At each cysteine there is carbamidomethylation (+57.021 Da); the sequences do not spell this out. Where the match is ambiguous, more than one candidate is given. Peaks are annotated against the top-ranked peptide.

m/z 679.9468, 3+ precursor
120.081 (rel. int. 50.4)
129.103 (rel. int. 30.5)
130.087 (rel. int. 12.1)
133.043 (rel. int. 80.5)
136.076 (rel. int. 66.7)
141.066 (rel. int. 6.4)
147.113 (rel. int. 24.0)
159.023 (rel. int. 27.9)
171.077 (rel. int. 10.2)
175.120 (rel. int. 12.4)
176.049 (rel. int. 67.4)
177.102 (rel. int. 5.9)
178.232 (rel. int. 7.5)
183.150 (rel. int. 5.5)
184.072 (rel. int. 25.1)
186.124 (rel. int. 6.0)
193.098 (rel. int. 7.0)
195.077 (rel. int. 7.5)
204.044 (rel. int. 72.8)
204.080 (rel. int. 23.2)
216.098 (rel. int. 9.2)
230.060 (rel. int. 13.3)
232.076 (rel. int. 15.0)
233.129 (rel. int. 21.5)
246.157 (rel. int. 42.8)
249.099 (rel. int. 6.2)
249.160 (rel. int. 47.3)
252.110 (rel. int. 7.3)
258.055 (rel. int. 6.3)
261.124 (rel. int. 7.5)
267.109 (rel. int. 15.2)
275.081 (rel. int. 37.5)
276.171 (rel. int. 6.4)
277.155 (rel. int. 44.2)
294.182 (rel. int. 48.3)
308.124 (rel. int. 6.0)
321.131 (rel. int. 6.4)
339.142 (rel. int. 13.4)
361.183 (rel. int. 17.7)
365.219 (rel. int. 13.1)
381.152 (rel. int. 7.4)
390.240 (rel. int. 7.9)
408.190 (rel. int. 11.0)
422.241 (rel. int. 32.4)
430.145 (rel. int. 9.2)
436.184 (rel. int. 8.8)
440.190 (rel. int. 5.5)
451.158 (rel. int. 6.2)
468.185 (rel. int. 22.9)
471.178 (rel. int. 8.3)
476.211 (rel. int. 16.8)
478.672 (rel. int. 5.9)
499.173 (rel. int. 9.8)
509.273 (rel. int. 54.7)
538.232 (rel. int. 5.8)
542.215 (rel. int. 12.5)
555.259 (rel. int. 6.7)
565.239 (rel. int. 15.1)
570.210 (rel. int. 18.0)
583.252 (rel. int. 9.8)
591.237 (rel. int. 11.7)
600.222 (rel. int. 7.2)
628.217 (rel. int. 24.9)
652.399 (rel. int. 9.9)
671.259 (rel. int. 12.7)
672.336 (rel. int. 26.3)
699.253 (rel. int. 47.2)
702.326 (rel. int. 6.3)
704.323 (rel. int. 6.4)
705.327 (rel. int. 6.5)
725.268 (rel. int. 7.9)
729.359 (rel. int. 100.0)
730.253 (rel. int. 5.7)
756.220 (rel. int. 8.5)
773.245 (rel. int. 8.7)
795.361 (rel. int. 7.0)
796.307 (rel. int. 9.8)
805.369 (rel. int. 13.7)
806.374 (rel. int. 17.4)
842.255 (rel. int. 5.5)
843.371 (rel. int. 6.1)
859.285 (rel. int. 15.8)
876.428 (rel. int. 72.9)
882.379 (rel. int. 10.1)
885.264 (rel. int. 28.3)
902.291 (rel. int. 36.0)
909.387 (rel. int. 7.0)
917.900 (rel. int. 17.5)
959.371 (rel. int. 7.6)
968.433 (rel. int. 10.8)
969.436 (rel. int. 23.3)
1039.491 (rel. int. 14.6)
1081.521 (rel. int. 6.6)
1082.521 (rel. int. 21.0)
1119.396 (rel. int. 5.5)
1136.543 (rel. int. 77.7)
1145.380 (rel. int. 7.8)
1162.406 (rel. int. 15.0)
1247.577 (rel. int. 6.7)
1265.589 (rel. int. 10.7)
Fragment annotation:
y1 +K 147.113
y2 +F 294.182
y3 +A 365.219
y4 +G 422.241
y5 +S 509.273
y6 +Y 672.336
y7 +G 729.359
y8 +F 876.428
y9 +Y 1039.491
y10 +P 1136.543
y11 +E 1265.589
y15^2 882.379
y16^2 +A 917.900
b1 +[+43.0058]-C 204.044
b2 +A 275.081
b6 773.245
b7 +E 902.291
b9 +PY 1162.406
y1-H2O 129.103
y1-NH3 130.087
y2-H2O 276.171
y2-NH3 277.155
y11-H2O 1247.577
y16-NH3^2 909.387
b6-NH3 756.220
b7-NH3 885.264
b9-NH3 1145.380
a1 176.049
AC-CO internal 204.080
SGA internal 216.098
AC internal 232.076
PY-CO internal 233.129
HE-H2O internal 249.099
NH internal 252.110
PY internal 261.124
HE internal 267.109
GYS internal 308.124
SNH-H2O internal 321.131
SNH internal 339.142
NHE internal 381.152
PYF internal 408.190
SNHE internal 468.185
CSNH internal 499.173
imm. F 120.081
imm. C(cam) 133.043
imm. Y 136.076
ID: [+43.0058]-CACSNHEPYFGYSGAFK [fairly high]
Modified residues: carbamylation on the N-terminus; Elemental formula: C89H120N24O28S2; Monoisotopic mass: 2036.8145 Da; Intensity explained: 65%; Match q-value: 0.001; From protein: Serotransferrin (TF, Q29443); Observed mass: 2036.819 Da

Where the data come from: Origin (species): Homo sapiens. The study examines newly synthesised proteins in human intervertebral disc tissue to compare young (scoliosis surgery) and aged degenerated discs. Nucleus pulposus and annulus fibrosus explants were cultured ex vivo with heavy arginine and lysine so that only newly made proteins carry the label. Experimental condition: material: nucleus pulposus; clinical group: adolescent idiopathic scoliosis (young, non-degenerated); treatment: ex vivo explant culture with heavy arginine and lysine in hypoxia (1% oxygen); time: 7 days; medium: arginine- and lysine-free alpha-MEM with 10% dialysed FBS, Arg6 and Lys4. The protease used was trypsin. How were the spectra acquired? On Orbitrap Fusion Lumos, using HCD.